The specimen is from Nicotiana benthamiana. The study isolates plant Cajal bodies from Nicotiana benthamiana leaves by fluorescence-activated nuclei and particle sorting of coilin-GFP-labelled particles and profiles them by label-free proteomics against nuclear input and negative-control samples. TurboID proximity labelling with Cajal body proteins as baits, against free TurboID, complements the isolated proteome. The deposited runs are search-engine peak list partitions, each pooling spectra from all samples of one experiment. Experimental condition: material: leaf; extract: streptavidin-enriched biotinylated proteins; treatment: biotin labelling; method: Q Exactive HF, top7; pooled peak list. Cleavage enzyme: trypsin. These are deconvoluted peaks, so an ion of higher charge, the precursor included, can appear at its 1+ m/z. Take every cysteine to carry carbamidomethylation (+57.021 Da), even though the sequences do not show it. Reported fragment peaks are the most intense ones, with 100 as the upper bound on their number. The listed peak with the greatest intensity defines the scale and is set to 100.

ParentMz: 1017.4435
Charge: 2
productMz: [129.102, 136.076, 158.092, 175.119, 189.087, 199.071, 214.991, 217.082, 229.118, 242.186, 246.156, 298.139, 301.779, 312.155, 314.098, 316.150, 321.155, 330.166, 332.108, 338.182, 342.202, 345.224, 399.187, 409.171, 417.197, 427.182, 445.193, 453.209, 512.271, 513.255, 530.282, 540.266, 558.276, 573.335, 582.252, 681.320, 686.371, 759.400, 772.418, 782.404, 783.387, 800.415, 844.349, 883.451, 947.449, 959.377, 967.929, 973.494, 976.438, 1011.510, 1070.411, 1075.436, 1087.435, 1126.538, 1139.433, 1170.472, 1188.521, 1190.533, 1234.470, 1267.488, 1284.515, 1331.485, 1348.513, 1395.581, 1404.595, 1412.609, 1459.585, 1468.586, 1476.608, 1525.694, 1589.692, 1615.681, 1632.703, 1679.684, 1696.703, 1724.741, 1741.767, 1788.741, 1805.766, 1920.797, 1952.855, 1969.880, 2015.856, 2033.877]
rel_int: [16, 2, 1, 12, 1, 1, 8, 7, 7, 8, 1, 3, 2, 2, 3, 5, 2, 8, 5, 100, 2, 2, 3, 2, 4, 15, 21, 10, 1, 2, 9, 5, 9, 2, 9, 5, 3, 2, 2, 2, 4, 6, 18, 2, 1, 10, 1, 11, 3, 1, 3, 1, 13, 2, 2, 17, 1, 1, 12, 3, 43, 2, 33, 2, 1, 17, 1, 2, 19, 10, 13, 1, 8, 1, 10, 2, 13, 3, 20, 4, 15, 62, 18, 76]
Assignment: LDSELKNM[Oxidation]QDM[Dioxidation]VEDYR (highly likely)
Matched intensity: 79% | Cleavages seen: 15 of 15 | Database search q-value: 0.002 | Source protein: Keratin, type II cytoskeletal 1 (KRT1, P04264) | Location: 252-267 | Measured neutral mass: 2032.872 Da
What each peak is:
136.076  Y immonium
158.092  y1-NH3
175.119  y1
189.087  SE-CO internal
199.071  SE-H2O internal
217.082  SE internal
229.118  b2
242.186  LK internal
298.139  b3-H2O
312.155  SEL-H2O internal
314.098  DSE-H2O internal
316.150  b3
321.155  y2-NH3
330.166  SEL internal
332.108  DSE internal
338.182  y2
417.197  a4
427.182  b4-H2O
445.193  b4
453.209  y3
530.282  a5
540.266  b5-H2O
558.276  b5
582.252  y4
681.320  y5
686.371  b6
772.418  a7
782.404  b7-H2O
783.387  b7-NH3
800.415  b7
844.349  y6
883.451  b8-CH4SO
947.449  b8
959.377  y7
1011.510  b9-CH4SO
1070.411  y8-NH3
1087.435  y8
1126.538  b10-CH4SO
1170.472  y9-CH4SO
1190.533  b10
1234.470  y9
1284.515  y10-CH4SO
1331.485  y10-NH3
1348.513  y10
1412.609  y11-CH4SO
1459.585  y11-NH3
1476.608  y11
1525.694  y12-CH4SO
1589.692  y12
1632.703  b14-CH4SO
1679.684  b14-NH3
1696.703  b14
1741.767  y14-CH4SO
1788.741  y14-NH3
1805.766  y14
1920.797  y15
2033.877  p